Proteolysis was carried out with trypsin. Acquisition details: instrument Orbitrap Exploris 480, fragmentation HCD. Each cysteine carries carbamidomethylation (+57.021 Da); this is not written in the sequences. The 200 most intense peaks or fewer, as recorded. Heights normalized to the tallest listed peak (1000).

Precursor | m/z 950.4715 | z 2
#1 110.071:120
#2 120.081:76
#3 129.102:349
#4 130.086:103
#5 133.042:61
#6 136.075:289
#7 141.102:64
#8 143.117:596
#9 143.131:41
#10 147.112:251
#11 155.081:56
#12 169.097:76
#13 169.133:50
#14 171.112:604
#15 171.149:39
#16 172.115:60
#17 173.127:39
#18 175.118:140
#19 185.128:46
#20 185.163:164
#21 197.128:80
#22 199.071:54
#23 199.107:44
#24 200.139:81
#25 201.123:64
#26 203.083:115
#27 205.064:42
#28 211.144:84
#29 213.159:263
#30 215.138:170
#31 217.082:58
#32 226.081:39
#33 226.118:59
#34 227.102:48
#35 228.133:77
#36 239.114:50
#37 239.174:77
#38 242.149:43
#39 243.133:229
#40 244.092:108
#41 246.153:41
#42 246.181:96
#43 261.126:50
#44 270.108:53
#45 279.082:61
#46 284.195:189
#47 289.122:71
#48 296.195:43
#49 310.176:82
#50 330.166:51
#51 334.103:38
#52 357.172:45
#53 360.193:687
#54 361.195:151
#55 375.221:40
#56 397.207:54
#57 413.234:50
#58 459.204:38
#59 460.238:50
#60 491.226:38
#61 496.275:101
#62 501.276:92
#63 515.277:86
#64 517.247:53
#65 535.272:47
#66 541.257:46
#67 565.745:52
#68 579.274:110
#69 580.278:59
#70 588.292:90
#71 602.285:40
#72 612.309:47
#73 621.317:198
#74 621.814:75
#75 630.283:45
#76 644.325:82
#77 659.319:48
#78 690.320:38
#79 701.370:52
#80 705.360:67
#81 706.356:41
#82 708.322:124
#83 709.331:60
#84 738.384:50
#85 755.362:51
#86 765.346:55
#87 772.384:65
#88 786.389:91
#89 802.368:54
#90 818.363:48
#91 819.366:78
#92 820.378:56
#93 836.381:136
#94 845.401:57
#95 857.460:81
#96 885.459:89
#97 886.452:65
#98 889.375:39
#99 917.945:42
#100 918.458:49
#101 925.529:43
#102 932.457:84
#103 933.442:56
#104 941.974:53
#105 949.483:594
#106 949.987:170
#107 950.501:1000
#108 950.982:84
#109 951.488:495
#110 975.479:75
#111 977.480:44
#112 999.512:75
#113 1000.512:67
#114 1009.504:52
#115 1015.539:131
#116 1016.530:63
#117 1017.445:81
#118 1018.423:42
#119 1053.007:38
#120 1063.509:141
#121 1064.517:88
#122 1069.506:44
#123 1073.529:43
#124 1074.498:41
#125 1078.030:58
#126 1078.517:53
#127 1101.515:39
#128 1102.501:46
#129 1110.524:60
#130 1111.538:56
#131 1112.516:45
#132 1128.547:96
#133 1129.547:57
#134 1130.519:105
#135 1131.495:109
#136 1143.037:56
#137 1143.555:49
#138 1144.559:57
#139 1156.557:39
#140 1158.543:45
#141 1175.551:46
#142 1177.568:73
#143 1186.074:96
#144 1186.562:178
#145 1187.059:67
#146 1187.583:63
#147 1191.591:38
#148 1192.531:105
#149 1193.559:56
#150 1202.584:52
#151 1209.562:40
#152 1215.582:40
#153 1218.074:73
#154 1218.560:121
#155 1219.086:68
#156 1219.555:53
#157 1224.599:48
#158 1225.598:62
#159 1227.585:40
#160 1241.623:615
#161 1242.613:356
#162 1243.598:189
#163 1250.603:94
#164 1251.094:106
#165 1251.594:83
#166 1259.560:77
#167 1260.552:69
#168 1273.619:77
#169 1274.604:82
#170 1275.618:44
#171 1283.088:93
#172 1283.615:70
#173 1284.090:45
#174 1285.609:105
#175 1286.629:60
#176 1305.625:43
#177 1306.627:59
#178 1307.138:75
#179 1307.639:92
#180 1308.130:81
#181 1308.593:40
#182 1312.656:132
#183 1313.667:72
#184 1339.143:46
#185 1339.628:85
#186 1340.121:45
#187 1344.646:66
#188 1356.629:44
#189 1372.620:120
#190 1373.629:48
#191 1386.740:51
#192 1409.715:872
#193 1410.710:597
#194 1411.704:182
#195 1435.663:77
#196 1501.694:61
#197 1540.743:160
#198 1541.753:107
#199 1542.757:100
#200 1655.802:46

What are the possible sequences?
- VIM[+15.9949]MPAPEGTGVIAGGPMR, 90%

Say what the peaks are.
175.118 (y1); 185.163 (a2); 213.159 (b2); 242.149 (int(IAG)); 296.195 (b3-CH4SO); 360.193 (b3); 361.195 (b3 isotope); 491.226 (b4); 517.247 (y5); 541.257 (int(PEGTGV)); 588.292 (b5); 612.309 (y13-H2O++); 621.317 (y13++); 621.814 (y13++ isotope); 659.319 (b6); 701.370 (y7); 705.360 (y15++); 857.460 (y9); 1015.539 (y11); 1144.559 (y12); 1224.599 (y13-NH3); 1225.598 (y13-NH3 isotope); 1241.623 (y13); 1312.656 (b13); 1313.667 (b13 isotope); 1409.715 (y15); 1410.710 (y15 isotope); 1411.704 (y15 2nd isotope); 1540.743 (y16); 1541.753 (y16 isotope); 1542.757 (y16 2nd isotope)
Probable second peptide in the scan: AVIESENSAERDQLLENLQEGM[+15.9949]EVK, 3+, precursor 949.80. Ions: 147.112 (y1); 171.112 (b2); 246.181 (y2); 284.195 (b3); 375.221 (y3); 413.234 (b4); 579.274 (y5); 708.322 (y6); 836.381 (y7); 1063.509 (y9); 1186.562 (b11); 1305.625 (y11)